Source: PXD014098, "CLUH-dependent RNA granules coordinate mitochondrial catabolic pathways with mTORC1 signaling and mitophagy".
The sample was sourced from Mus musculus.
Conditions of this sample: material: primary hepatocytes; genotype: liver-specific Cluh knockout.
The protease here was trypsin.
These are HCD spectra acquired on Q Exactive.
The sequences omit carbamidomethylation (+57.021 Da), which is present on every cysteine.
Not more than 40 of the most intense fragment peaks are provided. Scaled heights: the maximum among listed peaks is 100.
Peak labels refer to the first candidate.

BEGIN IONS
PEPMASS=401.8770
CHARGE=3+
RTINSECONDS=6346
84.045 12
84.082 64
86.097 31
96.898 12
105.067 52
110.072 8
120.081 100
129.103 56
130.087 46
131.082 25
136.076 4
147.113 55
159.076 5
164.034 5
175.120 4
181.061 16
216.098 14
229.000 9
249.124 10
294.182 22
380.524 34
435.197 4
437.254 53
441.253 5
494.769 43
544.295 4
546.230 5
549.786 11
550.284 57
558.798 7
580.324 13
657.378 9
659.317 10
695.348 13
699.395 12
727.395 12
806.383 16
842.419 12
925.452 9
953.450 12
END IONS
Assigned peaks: 84.045 immonium Q-NH3 | 84.082 immonium K-NH3 | 86.097 immonium L/I | 120.081 immonium F | 129.103 y(1)-H2O | 130.087 y(1)-NH3 | 136.076 immonium Y | 147.113 y(1) | 216.098 b(2) | 294.182 y(2) | 435.197 DYR internal | 437.254 y(6)(2+) | 441.253 y(3) | 494.769 y(7)(2+) | 549.786 y(8)-H2O(2+) | 550.284 y(8)-NH3(2+) | 558.798 y(8)(2+) | 580.324 YRLF internal
Rank 1: SQDYRLFFK (prob. 99%)
Elemental formula: C57H82N14O15
Calculated monoisotopic mass: 1202.6084 Da
Mass error: +0.6 ppm
Intensity explained: 67%
Bonds covered: 6 of 8
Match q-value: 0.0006